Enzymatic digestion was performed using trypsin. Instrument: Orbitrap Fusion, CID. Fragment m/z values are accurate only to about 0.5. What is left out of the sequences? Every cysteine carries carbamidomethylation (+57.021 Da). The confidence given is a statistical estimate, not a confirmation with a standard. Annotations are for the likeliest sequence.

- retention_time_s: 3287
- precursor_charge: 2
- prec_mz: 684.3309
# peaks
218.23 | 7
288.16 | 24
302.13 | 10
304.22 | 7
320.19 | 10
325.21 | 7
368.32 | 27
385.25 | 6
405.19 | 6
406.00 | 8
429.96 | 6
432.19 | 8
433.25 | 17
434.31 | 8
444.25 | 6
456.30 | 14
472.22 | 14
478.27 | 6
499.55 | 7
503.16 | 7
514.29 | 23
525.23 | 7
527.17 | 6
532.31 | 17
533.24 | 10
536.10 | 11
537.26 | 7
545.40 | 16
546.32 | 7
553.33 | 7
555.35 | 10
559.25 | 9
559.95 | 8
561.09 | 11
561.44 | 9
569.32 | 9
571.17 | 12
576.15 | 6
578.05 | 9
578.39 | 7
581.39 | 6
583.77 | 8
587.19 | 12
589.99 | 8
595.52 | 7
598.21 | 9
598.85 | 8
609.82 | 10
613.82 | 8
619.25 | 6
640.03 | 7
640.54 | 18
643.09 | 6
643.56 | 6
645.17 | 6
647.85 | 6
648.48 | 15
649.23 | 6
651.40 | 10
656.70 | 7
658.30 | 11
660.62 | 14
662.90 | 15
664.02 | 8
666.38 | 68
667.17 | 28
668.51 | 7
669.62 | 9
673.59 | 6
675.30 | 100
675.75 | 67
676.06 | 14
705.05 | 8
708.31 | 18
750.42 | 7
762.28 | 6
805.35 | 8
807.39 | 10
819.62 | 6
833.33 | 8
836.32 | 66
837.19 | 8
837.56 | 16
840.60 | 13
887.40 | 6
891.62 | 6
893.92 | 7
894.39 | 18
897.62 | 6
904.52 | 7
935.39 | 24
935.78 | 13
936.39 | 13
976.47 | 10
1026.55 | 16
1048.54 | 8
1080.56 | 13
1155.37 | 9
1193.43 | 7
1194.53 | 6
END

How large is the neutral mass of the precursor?
With 1.00728 as the proton mass, (m/z − 1.00728) × 2 = 1366.647 Da.

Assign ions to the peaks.
304.22,y2 +ER
432.19,y3 +Q
708.31,y5 +M[+15.9949]E
836.32,y6 +Q
935.39,y7 +V
1048.54,y8 +L
320.19,b3 +ATF
433.25,b4 +L
532.31,b5 +V
807.39,b7 +QM[+15.9949]
1193.43,b10 +EQE
302.13,b3-18
514.29,b5-18
405.19,a4
675.30,precursor-18^2
837.19,y6 isotope
1194.53,b10 isotope

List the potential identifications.
1. ATFLVQM[+15.9949]EQER [0.99]